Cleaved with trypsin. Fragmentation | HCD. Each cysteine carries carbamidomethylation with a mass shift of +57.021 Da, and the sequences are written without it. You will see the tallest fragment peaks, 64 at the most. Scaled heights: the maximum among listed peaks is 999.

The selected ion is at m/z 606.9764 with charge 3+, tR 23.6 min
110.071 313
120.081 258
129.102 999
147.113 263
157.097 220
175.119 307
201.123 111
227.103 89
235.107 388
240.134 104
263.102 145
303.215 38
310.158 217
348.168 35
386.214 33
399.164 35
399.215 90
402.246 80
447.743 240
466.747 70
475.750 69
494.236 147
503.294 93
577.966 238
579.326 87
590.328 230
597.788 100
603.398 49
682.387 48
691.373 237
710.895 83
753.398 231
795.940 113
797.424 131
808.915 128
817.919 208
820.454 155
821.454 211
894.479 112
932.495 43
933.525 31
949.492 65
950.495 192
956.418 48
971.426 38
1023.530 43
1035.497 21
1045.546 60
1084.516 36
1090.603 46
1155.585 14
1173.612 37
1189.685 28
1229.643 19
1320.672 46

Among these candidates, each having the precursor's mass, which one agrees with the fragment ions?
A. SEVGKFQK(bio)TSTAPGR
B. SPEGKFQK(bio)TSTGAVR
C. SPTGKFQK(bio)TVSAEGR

Which one? B, SPEGKFQK(bio)TSTGAVR.

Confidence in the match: 0.90
Peak labels:
  120.081 imm F
  157.097 a2
  175.119 y1
  402.246 y4
  503.294 y5
  577.966 y14+++
  590.328 y6
  691.373 y7
  753.398 y12++
  808.915 y13-H2O++
  817.919 y13++
  1045.546 y8
  1155.585 y9-H2O
  1173.612 y9
  1320.672 y10